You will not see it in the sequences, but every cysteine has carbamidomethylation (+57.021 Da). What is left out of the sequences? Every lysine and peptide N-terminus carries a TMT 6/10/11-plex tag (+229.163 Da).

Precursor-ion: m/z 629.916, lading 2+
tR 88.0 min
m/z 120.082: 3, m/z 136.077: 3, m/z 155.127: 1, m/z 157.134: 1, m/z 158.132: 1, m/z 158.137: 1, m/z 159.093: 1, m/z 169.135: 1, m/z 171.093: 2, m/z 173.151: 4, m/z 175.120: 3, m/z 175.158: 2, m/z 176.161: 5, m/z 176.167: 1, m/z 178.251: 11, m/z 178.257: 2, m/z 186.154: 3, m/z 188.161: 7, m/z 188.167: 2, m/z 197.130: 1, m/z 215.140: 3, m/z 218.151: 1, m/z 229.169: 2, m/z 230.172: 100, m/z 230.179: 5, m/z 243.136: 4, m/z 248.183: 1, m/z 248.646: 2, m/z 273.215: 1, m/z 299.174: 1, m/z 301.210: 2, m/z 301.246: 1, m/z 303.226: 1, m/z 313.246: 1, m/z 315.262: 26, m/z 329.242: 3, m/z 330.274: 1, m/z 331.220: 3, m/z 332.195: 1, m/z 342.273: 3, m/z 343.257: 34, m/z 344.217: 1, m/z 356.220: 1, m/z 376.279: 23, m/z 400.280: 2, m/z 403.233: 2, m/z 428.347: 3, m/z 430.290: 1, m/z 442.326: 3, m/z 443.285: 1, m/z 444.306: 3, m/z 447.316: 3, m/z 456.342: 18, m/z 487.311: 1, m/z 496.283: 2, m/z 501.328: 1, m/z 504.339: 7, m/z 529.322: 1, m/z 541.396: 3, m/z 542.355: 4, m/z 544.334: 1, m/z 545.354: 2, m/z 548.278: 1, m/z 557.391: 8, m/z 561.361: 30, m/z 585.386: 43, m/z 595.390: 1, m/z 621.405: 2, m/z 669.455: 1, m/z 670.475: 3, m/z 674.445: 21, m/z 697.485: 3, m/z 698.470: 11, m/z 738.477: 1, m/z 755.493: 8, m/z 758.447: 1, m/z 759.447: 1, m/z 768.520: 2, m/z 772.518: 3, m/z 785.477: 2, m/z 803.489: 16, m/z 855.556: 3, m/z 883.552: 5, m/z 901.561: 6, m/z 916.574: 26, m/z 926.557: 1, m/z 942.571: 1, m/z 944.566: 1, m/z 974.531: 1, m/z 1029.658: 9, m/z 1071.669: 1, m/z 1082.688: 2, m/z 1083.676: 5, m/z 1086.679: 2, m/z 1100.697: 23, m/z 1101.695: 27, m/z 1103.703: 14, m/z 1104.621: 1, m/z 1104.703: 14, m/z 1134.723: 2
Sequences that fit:
1. ILEIGQK | firm
PTMs: only the fixed ones
Elemental formula: C52[13C]8H105N11[15N]2O15
Calculated monoisotopic mass: 1257.8062 Da
Intensity explained: 63%
From protein: Class II aldolase/adducin family protein (Dhaf_3764, B8FRM0)
Position in protein: 6-12
Taxon: Desulfitobacterium hafniense
Order not fixed by the main ion series: none
Fragment matches:
mz,ion
376.279,y1
504.339,y2
561.361,y3
674.445,y4
803.489,y5
916.574,y6
343.257,b1
456.342,b2
585.386,b3
698.470,b4
755.493,b5
883.552,b6
487.311,y2-NH3
544.334,y3-NH3
785.477,y5-H2O
315.262,a1
428.347,a2
557.391,a3
670.475,a4
855.556,a6
621.405,parent-NH3^2
215.140,internal-LE-CO
243.136,internal-LE
299.174,internal-IGQ
356.220,internal-LEI
230.172,intact tag

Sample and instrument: Origin (species): Desulfitobacterium hafniense DCB-2. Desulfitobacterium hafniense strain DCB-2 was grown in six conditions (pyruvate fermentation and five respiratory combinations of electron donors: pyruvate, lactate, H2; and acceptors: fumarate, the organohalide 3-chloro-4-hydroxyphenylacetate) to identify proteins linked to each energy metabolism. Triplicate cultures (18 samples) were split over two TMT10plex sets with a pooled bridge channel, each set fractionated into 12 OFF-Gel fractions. Conditions of this sample: strain: DCB-2; material: cells; extract: OFF-Gel peptide fraction; fraction: 07. The protease here was trypsin. MS/MS on Orbitrap Fusion Lumos, fragmentation by HCD.